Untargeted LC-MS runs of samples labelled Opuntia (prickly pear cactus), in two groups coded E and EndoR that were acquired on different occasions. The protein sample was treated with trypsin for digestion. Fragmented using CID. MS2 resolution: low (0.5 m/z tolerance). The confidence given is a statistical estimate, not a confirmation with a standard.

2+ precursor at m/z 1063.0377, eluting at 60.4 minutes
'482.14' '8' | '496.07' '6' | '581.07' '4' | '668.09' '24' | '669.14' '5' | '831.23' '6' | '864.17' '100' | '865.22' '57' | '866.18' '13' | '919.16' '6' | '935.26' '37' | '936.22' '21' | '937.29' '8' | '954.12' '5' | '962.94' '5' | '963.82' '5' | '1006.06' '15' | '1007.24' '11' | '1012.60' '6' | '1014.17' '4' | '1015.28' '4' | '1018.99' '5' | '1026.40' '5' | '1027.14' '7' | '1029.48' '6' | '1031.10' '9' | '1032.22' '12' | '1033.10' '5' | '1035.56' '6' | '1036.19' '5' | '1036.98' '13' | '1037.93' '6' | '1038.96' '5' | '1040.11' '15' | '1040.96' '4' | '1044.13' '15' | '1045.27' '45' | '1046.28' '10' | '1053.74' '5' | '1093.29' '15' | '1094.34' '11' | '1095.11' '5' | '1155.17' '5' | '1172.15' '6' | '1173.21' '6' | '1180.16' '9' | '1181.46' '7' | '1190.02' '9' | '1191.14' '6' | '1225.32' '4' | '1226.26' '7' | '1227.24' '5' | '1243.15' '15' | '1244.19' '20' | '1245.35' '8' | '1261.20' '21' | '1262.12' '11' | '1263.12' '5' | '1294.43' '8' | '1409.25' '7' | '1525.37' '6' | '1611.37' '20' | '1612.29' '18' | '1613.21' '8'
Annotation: y4 (482.14) | y5 +V (581.07) | y6 +S (668.09) | y8 +PV (864.17) | y9 +A (935.26) | y11 +SA (1093.29) | y13 +NS (1294.43) | y16 +SDD (1611.37) | y18^2+ +LI (919.16) | y19^2+ +S (962.94) | b8 (831.23) | b10 +NS (1032.22) | b13 +SAA (1261.20) | b5-18 (496.07) | b10-18 (1014.17) | b12-17 (1173.21) | b13-17 (1244.19) | p-18^2+ (1053.74) | y6 M+1 (669.14) | y8 M+1 (865.22) | y9 M+1 (936.22) | b10 M+1 (1033.10) | y11 M+1 (1094.34) | b13-17 M+1 (1245.35) | b13 M+1 (1262.12) | y16 M+1 (1612.29)
Top candidate: LSSLISDDNSSAAPVSVTSFK
Reliability: 0.99
Molecular formula: C91H149N23O35 | Theoretical neutral mass: 2124.0586 Da | Matched intensity: 57% | Bond coverage: 10 of 20 | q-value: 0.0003 | Measured neutral mass: 2124.061 Da | Order taken from the database: L1-S2, S6-D8, N9-S10, S11-A12, P14-V15, T18-K21